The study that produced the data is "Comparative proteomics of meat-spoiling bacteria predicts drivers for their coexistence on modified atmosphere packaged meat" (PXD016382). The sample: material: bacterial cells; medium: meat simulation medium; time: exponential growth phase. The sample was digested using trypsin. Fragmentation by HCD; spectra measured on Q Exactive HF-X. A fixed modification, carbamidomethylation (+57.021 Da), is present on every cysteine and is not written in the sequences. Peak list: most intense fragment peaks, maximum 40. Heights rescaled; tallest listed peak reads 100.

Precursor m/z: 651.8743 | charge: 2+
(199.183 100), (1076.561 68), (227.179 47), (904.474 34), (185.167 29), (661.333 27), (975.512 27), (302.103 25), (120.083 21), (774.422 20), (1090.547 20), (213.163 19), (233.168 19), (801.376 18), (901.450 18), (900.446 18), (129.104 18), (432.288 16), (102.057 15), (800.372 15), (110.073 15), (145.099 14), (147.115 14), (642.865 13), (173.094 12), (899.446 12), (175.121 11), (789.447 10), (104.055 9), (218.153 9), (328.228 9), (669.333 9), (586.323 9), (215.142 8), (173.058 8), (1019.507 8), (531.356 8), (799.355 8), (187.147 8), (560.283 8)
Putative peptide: LLTADEEVTLAK [0.90]
Calculated mass: 1301.7078 Da | Share of listed intensity explained: 57% | Bonds covered: 8 of 11 | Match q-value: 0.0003 | Protein match: RNA polymerase sigma factor SigA (sigA, A0A2R7ZZI4) | Residues: 116-127 | Taxon: Carnobacterium divergens | Neutral mass: 1301.734 Da | Stretches of unproven order: T9-L10
Marked peaks:
(199.183 100) a2, (1076.561 68) y10, (227.179 47) b2, (904.474 34) y8, (185.167 29) n/a, (661.333 27) n/a, (975.512 27) y9, (302.103 25) n/a, (120.083 21) n/a, (774.422 20) n/a, (1090.547 20) n/a, (213.163 19) n/a, (233.168 19) n/a, (801.376 18) n/a, (901.450 18) n/a, (900.446 18) n/a, (129.104 18) y1-H2O, (432.288 16) y4, (102.057 15) imm E, (800.372 15) n/a, (110.073 15) n/a, (145.099 14) int TA-CO, (147.115 14) y1, (642.865 13) prec-H2O++, (173.094 12) int TA, (899.446 12) n/a, (175.121 11) n/a, (789.447 10) y7, (104.055 9) n/a, (218.153 9) y2, (328.228 9) b3, (669.333 9) n/a, (586.323 9) y11-H2O++, (215.142 8) int LT, (173.058 8) n/a, (1019.507 8) n/a, (531.356 8) y5, (799.355 8) n/a, (187.147 8) int LT-CO, (560.283 8) n/a